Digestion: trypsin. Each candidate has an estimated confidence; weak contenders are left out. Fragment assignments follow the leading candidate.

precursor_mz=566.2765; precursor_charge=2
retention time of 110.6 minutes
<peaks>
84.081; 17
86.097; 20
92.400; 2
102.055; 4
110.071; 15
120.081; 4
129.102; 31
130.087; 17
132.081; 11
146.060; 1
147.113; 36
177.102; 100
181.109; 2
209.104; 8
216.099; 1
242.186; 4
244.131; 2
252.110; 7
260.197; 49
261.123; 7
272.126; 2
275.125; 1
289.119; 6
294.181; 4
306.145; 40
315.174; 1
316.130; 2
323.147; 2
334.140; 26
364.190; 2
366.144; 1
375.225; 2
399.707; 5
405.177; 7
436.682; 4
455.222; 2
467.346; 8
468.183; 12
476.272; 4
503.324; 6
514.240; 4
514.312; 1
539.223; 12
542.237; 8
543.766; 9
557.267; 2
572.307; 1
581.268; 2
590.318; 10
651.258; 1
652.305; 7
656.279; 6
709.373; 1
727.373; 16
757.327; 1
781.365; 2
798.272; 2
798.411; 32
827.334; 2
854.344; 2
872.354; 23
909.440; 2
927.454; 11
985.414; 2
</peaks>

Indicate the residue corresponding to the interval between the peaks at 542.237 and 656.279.
The spacing comes out at 114.042. That corresponds to asparagine (N), residue mass 114.043.

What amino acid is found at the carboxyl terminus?
Lysine, symbol K.

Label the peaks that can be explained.
84.081 Imm-K-NH3 | 86.097 Imm-L/I | 102.055 Imm-E | 110.071 Imm-H | 120.081 Imm-F | 129.102 y1-H2O | 130.087 y1-NH3 | 147.113 y1 | 177.102 a1 | 181.109 AH-CO internal | 209.104 AH internal | 216.099 NT internal | 242.186 y2-H2O | 252.110 HN internal | 260.197 y2 | 306.145 a2 | 316.130 b2-H2O | 323.147 AHN internal | 334.140 b2 | 364.190 y6²⁺ | 375.225 y3 | 399.707 y7²⁺ | 405.177 b3 | 436.682 b7²⁺ | 455.222 y8-H2O²⁺ | 468.183 HNTD internal | 476.272 y4 | 514.240 a4 | 542.237 b4 | 557.267 precursor-H2O²⁺ | 572.307 y5-H2O | 590.318 y5 | 656.279 b5 | 727.373 y6 | 757.327 b6 | 798.411 y7 | 854.344 b7-H2O | 872.354 b7 | 909.440 y8-H2O | 927.454 y8

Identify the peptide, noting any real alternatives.
- (cam)-FEAHNTDLK (90%)

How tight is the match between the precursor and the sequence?
By calculation the m/z is 566.2751, which means an error of +2.5 ppm.

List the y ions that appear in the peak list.
y1, y2, y3, y4, y5, y6, y7 and y8.